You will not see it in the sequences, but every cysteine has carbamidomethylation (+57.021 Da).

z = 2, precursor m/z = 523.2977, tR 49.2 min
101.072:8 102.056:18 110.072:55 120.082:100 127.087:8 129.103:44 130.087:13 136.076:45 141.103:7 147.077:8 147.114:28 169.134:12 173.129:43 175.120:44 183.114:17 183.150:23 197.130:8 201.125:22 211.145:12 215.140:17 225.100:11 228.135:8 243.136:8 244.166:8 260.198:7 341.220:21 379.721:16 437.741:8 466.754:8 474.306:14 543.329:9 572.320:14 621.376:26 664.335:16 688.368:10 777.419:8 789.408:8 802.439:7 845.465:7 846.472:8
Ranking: {"LSSHFVSIR": "confident, 99%"}
Mods: none
Monoisotopic mass: 1044.5716 Da
Mass error: +8.8 ppm
Backbone bonds with an ion: 6 of 8
Protein match: DNA replication licensing factor MCM5 (CDC46, Q59P49)
Location: 578-586
Taxon: Candida albicans
Precursor neutral mass: 1044.581 Da
Order not fixed by the main ion series: V6-I8
Fragment ions: 175.120 -> y1; 474.306 -> y4; 621.376 -> y5; 379.721 -> y6++; 845.465 -> y7; 466.754 -> y8++; 201.125 -> b2; 183.114 -> b2-H2O; 173.129 -> a2; 225.100 -> SH internal; 110.072 -> immonium H; 120.082 -> immonium F

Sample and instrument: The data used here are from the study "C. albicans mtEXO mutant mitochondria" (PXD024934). The sample material stems from Candida albicans. Digest: trypsin. Run on LTQ Orbitrap Elite, fragmented with HCD.